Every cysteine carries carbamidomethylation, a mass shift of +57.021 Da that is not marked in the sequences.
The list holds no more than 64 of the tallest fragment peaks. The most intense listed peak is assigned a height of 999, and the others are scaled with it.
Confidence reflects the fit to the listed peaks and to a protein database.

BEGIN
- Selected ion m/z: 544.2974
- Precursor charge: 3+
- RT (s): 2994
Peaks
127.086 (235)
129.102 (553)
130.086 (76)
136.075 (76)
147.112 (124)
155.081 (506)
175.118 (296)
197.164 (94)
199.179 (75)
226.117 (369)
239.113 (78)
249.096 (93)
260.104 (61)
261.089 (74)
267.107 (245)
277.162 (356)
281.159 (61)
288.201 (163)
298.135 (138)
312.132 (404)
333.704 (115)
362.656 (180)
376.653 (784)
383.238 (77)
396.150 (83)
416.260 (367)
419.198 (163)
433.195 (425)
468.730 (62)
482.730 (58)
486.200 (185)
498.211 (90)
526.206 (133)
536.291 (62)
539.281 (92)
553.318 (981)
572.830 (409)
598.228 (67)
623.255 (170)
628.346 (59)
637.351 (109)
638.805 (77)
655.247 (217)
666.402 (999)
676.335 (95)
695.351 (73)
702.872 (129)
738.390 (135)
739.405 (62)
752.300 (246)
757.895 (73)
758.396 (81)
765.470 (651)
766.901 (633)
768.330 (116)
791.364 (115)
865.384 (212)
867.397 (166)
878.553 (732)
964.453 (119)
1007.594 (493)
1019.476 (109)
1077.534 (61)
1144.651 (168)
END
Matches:
#1 KLLGSIDIDHTQYK, probability 80%
#2 anything else, probability 20%
Measured neutral mass: 1629.870 Da
Ion assignments:
mz,ion
129.10,y1-H2O
130.09,y1-NH3
136.08,immonium Y
147.11,y1
539.28,y4
638.81,y11++
676.34,y5
695.35,y12++
791.36,y6
1019.48,y8

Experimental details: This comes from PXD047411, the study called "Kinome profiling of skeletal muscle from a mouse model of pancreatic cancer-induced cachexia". Material from Mus musculus was analysed. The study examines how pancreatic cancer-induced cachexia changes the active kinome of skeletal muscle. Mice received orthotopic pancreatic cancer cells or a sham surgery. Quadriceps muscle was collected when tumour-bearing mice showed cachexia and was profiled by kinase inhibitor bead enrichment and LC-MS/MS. Sample conditions: strain: C57BL/6J; material: quadriceps muscle; extract: multiplexed kinase inhibitor bead enrichment. Protease: trypsin. Recorded with HCD fragmentation (instrument: Q Exactive HF).